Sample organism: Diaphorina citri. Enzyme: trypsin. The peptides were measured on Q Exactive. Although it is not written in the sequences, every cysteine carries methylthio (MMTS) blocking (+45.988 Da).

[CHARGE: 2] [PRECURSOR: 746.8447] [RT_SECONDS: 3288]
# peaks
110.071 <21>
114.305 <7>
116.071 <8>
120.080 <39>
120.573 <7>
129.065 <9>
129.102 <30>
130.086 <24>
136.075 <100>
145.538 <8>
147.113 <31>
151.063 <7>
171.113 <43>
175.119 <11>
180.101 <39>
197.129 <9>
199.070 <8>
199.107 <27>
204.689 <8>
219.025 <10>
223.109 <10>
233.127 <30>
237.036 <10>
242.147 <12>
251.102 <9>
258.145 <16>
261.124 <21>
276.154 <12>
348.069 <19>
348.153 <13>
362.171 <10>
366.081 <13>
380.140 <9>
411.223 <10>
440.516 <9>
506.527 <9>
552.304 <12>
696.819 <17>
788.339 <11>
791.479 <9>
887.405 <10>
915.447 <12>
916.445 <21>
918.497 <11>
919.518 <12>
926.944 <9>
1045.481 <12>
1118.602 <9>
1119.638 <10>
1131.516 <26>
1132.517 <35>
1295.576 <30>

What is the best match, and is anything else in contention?
1. TPYSEFSEYLEK | 0.99

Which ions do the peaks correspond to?
120.080 immonium F, 129.102 y1-18, 130.086 y1-17, 136.075 immonium Y, 147.113 y1, 171.113 a2, 199.107 b2, 258.145 y2-18, 276.154 y2, 348.153 int(PYS), 362.171 b3, 552.304 y4, 915.447 y7, 1131.516 y9, 1132.517 y9 iso1